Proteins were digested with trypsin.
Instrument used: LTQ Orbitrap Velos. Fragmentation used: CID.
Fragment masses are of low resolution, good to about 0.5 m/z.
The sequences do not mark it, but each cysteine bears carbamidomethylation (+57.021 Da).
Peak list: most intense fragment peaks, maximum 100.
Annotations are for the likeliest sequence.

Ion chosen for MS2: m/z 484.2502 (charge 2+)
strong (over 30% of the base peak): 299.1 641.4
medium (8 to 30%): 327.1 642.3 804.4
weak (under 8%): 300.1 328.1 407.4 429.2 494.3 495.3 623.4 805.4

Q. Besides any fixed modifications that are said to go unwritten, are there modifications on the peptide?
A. No modifications to list.

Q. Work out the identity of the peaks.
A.
| m/z | ion |
|---|---|
| 407.4 | y(3) |
| 494.3 | y(4) |
| 641.4 | y(5) |
| 804.4 | y(6) |
| 327.1 | b(2) |
| 623.4 | y(5)-H2O |
| 299.1 | a(2) |
| 495.3 | y(4) M+1 |
| 642.3 | y(5) M+1 |
| 805.4 | y(6) M+1 |

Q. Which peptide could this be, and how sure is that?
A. YYFSFLK (prob. 0.99)

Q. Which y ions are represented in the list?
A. y3, y4, y5 and y6.

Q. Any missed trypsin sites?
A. The peptide contains none.

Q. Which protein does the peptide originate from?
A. DUF1410 domain-containing protein (mhp446, Q600K9, Mesomycoplasma hyopneumoniae), residues 136 to 142.